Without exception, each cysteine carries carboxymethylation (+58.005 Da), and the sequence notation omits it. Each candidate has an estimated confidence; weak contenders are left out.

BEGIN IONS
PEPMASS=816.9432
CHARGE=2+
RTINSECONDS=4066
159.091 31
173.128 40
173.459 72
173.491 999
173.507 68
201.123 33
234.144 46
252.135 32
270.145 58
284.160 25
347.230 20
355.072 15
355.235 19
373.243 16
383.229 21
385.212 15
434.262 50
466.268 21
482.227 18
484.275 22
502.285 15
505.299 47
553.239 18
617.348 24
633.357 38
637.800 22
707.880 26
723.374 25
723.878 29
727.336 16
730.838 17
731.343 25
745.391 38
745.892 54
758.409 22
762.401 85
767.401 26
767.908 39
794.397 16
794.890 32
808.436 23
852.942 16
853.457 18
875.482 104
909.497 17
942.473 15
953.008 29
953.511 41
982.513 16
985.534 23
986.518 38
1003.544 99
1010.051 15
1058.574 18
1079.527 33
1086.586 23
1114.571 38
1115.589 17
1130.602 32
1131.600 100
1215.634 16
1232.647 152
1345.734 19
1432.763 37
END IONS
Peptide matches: {"VTSLTQQLEQASISK": 0.99}
Calculated mass: 1631.8730 Da
Backbone bonds with an ion: 13 of 14
Stretches of unproven order: S14-K15
Interpreted peaks:
y2	234.144
y3	347.230
y4	434.262
y5	505.299
y6	633.357
y7	762.401
y8	875.482
y9	1003.544
y10	1131.600
y11	1232.647
y12	1345.734
y13	1432.763
y14^2+	767.401
b2	201.123
b5	502.285
b7	758.409
y9-18	985.534
y9-17	986.518
y10-17	1114.571
y11-17	1215.634
y13-18^2+	707.880
b3-18	270.145
b4-18	383.229
b5-18	484.275
b9-18	982.513
a2	173.128
p-17^2+	808.436
y14^2+ isotope	767.908

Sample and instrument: The sample under study is from Sus scrofa. Conditions of this sample: material: vocal fold; treatment: native (not decellularized). Protease for the digest: trypsin. What were the spectra measured on? Orbitrap Fusion.